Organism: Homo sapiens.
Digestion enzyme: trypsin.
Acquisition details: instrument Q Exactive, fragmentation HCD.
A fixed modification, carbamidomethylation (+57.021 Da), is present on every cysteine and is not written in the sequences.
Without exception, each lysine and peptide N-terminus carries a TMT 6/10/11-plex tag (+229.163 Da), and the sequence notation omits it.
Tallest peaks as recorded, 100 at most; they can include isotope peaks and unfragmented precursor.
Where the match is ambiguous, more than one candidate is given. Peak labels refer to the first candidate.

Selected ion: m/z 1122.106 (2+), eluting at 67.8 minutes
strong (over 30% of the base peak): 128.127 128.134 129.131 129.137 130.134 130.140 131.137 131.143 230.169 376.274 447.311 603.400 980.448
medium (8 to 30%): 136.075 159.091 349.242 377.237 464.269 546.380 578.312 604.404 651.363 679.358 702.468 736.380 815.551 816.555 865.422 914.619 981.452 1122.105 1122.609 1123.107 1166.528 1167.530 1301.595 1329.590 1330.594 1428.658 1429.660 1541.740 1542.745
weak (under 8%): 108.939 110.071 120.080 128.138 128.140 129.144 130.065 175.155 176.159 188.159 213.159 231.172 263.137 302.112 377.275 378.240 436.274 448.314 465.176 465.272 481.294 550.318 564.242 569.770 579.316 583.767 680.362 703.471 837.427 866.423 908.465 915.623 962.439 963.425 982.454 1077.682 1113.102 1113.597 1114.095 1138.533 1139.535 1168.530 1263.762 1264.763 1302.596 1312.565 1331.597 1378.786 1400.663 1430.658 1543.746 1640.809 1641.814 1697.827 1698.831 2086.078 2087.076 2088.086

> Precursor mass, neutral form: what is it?
From (m/z − 1.00728) × 2 we get 2242.197 Da.

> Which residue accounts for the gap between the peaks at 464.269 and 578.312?
The gap comes to 114.043. The residue that fits is asparagine (N), residue mass 114.043.

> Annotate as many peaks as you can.
y1 (376.274), y2 (447.311), y3 (546.380), y4 (603.400), y5 (702.468), y6 (815.551), y7 (914.619), y8 (1077.682), y9 (1263.762), y10 (1378.786), b1 (377.237), b2 (464.269), b3 (578.312), b4 (679.358), b5 (736.380), b6 (865.422), b7 (980.448), b8 (1166.528), b9 (1329.590), b10 (1428.658), b11 (1541.740), b12 (1640.809), b13 (1697.827), b7-H2O (962.439), b7-NH3 (963.425), b9-NH3 (1312.565), a1 (349.242), a2 (436.274), a3 (550.318), a4 (651.363), a6 (837.427), a8 (1138.533), a9 (1301.595), a10 (1400.663), precursor-H2O^2 (1113.102), precursor-NH3^2 (1113.597), precursor^2 (1122.105), internal VL (213.159), internal YV (263.137), internal DW (302.112), internal DWY (465.176), internal DWYV (564.242), F immonium (120.080), Y immonium (136.075), W immonium (159.091), whole tag (230.169), reporter (128.127), reporter (128.134), reporter (128.138), reporter (128.140), reporter (129.131), reporter (129.137), reporter (129.144), reporter (130.134), reporter (130.140), reporter (131.137), reporter (131.143), whole tag+i (231.172), y1+i (377.275), b1+i (378.240), y2+i (448.314), b2+i (465.272), b3+i (579.316), y4+i (604.404), b4+i (680.362), y5+i (703.471), y6+i (816.555), b6+i (866.423), y7+i (915.623), b7+i (981.452), b7+2i (982.454), precursor-NH3^2+i (1114.095), precursor^2+i (1122.609), precursor^2+2i (1123.107), a8+i (1139.535), b8+i (1167.530), b8+2i (1168.530), y9+i (1264.763), a9+i (1302.596), b9+i (1330.594), b9+2i (1331.597), b10+i (1429.660), b10+2i (1430.658), b11+i (1542.745), b11+2i (1543.746), b12+i (1641.814), b13+i (1698.831)

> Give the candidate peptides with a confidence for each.
FSNTGEDWYVLVGVAK
Assignment confidence: 0.99

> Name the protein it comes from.
Splicing factor 3B subunit 3 (SF3B3, Q15393), residues 896 to 911.

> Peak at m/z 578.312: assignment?
It is b3 at m/z 578.312: the first 3 residues (FSN), charge 1+.